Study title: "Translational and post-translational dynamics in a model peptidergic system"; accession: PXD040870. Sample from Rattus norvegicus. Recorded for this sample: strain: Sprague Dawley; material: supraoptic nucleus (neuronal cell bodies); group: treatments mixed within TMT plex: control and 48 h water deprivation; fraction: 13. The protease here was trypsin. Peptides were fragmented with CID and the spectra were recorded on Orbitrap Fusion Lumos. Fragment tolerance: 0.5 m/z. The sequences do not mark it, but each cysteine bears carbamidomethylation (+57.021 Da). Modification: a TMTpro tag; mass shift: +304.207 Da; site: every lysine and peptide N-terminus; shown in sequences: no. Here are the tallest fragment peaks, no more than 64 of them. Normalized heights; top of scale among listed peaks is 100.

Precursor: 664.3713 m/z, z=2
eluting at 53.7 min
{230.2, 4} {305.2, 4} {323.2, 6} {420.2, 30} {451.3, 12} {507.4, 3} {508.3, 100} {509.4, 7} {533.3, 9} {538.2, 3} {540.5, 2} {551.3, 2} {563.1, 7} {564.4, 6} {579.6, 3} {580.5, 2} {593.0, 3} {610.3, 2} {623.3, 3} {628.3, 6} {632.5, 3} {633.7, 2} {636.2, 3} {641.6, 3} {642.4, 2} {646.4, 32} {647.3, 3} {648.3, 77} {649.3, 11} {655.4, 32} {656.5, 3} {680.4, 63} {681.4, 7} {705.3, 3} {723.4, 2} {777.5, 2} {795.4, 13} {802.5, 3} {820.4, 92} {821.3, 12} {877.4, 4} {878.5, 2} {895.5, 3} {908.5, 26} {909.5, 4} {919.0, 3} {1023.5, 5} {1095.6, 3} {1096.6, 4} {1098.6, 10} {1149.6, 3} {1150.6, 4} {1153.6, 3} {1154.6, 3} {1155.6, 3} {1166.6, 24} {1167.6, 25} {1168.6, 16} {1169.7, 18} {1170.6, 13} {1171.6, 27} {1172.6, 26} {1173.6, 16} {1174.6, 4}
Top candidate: EVDGDGK
Posterior probability: 95%
PTMs: only the fixed ones | Calculated mass: 1326.7276 Da | Precursor mass error: +0.3 ppm | Observed mass: 1326.728 Da
Peak annotations: 451.3 (y1), 508.3 (y2), 509.4 (y2 13C), 533.3 (b2), 623.3 (y3), 648.3 (b3), 649.3 (b3 13C), 655.4 (precursor-H2O++), 680.4 (y4), 681.4 (y4 13C), 705.3 (b4), 795.4 (y5), 802.5 (b5-H2O), 820.4 (b5), 821.3 (b5 13C)